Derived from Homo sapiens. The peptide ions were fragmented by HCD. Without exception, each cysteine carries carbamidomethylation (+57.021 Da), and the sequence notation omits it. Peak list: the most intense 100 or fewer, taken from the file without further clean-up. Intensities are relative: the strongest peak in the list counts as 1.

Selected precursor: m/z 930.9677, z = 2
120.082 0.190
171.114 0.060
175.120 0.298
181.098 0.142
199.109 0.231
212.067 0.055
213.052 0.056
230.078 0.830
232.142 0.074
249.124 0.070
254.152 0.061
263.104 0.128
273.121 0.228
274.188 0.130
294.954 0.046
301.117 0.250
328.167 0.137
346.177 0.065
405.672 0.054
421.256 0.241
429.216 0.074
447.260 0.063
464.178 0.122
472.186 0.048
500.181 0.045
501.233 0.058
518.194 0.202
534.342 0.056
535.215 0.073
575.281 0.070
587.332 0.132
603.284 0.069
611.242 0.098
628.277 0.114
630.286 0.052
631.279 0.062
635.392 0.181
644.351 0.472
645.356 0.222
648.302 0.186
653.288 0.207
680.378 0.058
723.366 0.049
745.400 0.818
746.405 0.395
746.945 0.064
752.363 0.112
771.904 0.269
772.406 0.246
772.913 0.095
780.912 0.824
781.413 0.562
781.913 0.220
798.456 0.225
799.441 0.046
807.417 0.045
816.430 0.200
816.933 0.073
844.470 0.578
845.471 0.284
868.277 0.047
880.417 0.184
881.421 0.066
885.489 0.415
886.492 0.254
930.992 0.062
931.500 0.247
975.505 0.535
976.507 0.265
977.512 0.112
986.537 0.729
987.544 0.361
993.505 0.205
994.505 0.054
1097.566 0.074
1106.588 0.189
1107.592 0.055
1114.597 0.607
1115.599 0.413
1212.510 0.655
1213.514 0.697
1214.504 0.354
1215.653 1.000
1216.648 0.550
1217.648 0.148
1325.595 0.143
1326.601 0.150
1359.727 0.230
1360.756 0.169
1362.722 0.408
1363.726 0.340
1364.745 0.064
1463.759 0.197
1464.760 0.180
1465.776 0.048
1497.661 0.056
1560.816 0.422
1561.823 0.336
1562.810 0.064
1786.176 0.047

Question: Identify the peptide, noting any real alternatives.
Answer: DNAPTFTQTSYTLFVR (prob. 99%)

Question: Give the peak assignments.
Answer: y10 = 1215.653, b2 = 230.078, y13^2 = 780.912, y8 = 986.537, y9 = 1114.597, y13^2 iso1 = 781.413, y10 iso1 = 1216.648, y13 = 1560.816, y7 = 885.489, y9 iso1 = 1115.599, y11 = 1362.722, y8 iso1 = 987.544, y11 iso1 = 1363.726, y13 iso1 = 1561.823, y1 = 175.120, y13-H2O^2 = 771.904, y7 iso1 = 886.492, b3 = 301.117, y13-H2O^2 iso1 = 772.406, y3 = 421.256, internal PT = 199.109, a3 = 273.121, y6 = 798.456, y13^2 iso2 = 781.913, y14^2 = 816.430, y12 = 1463.759, imm. F = 120.082, y5 = 635.392, y12 iso1 = 1464.760, y10 iso2 = 1217.648, internal PT-H2O = 181.098, internal PTF-H2O = 328.167, y2 = 274.188, b6-H2O = 628.277, y13-H2O^2 iso2 = 772.913, y9-NH3 = 1097.566, y14^2 iso1 = 816.933, internal TF = 249.124, internal PTF = 346.177, internal PT-CO = 171.114, y4 = 534.342, b2-NH3 = 213.052, b2-H2O = 212.067

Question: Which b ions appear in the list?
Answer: b2 and b3.

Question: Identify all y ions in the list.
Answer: y1, y2, y3, y4, y5, y6, y7, y8, y9, y10, y11, y12, y13 and y14.

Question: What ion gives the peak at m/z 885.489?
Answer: Peak m/z 885.489 -> y7: the last 7 residues (SYTLFVR), charge 1+.

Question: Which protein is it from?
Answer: Protocadherin beta-16 (PCDHB16, Q9NRJ7), residues 446 to 461 (shared; other genes: 2).